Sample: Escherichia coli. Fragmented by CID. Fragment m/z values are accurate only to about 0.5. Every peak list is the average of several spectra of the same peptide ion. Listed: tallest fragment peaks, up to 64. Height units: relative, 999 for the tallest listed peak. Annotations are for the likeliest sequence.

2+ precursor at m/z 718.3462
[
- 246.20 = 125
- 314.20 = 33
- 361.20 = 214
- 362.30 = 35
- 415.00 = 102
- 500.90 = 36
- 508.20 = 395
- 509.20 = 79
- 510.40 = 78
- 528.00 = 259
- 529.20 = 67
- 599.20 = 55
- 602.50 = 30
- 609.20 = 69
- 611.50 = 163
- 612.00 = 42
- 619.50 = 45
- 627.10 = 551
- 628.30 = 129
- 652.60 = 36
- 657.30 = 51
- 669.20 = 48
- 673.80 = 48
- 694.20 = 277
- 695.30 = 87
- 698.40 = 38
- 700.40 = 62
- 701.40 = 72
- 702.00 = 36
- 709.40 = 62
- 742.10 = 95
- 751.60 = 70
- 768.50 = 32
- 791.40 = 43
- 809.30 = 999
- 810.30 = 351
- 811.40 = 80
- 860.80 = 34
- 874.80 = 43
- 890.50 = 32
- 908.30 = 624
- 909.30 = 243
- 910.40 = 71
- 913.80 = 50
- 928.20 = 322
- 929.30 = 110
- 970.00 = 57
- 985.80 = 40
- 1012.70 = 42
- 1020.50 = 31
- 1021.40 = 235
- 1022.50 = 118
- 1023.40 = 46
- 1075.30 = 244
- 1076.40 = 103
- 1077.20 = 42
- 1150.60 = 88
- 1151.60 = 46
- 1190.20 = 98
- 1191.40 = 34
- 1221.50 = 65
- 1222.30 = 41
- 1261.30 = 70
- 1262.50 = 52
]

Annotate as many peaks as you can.
y2	246.20
y3	361.20
y3 iso1	362.30
b4	415.00
y4	508.20
y4 iso1	509.20
b5	528.00
a6	599.20
b6-H2O	609.20
y10^2	611.50
b6	627.10
y5	694.20
y5 iso1	695.30
precursor-H2O^2	709.40
b7	742.10
y6	809.30
y6 iso1	810.30
y7	908.30
y7 iso1	909.30
b8	928.20
b8 iso1	929.30
y8	1021.40
y8 iso1	1022.50
b9	1075.30
b9 iso1	1076.40
y9	1150.60
y9 iso1	1151.60
b10	1190.20
y10	1221.50
y10 iso1	1222.30
b11	1261.30
b11 iso1	1262.50

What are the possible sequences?
DVAELVDWFDAR [0.99]